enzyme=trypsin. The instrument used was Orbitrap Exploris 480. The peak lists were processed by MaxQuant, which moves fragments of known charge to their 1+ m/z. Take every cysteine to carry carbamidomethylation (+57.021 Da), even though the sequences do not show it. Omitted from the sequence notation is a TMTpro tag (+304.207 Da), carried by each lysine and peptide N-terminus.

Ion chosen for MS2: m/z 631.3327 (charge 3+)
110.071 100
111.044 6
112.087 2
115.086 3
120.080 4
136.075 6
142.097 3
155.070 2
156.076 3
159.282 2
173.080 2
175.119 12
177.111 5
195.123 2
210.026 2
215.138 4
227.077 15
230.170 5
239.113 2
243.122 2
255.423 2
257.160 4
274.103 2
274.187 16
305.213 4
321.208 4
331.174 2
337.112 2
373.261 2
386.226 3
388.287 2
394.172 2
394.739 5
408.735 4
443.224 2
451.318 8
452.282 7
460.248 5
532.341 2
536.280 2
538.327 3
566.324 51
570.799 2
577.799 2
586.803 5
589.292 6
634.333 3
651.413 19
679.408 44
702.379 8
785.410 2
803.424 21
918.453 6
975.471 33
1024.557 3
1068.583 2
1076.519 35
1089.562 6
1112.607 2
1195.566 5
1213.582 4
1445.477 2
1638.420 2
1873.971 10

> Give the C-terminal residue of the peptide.
Arginine, R.

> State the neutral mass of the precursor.
Using (m/z − 1.00728) × 3, the mass is 1890.976 Da.

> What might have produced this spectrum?
FNLHTGDTIEGEVR - 0.99

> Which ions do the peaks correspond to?
110.07 -> Imm-H | 112.09 -> Imm-R-NH3 | 120.08 -> Imm-F | 175.12 -> y1 | 215.14 -> TI internal | 239.11 -> HT internal | 257.16 -> y2-NH3 | 274.10 -> TGD internal | 274.19 -> y2 | 305.21 -> intact tag | 408.74 -> b4++ | 443.22 -> y4-NH3 | 452.28 -> b1 | 460.25 -> y4 | 536.28 -> b7-H2O++ | 538.33 -> a2 | 566.32 -> b2 | 586.80 -> b8-H2O++ | 589.29 -> y5 | 651.41 -> a3 | 679.41 -> b3 | 702.38 -> y6 | 785.41 -> y7-H2O | 803.42 -> y7 | 918.45 -> y8 | 975.47 -> y9 | 1076.52 -> y10 | 1089.56 -> b7 | 1195.57 -> y11-H2O | 1213.58 -> y11

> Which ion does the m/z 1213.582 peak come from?
The peak at m/z 1213.582 is assigned to y11, which represents the last 11 residues (HTGDTIEGEVR), charge 1+.

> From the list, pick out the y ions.
y1, y2, y4, y5, y6, y7, y8, y9, y10 and y11.